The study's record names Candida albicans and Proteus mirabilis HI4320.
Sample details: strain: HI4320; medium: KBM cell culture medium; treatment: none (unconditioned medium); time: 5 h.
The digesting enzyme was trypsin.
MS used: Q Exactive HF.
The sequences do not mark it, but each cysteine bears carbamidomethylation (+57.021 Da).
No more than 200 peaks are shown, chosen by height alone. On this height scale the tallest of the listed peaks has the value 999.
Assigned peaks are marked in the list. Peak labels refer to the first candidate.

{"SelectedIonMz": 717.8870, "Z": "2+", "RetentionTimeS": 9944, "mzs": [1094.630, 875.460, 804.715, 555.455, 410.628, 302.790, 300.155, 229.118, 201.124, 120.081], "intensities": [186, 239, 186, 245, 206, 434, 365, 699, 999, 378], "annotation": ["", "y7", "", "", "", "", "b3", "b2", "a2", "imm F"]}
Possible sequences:
  DLAFLMQEIVQK	0.90
Modifications: none
Molecular formula: C65H107N15O19S
Calculated mass: 1433.7588 Da
Mass error: +0.4 ppm
Matched intensity: 68%
Bond coverage: 3 of 11
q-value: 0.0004
From protein: Lipoprotein (PMI0112, B4EU50)
Location: 75-86
Organism: Proteus mirabilis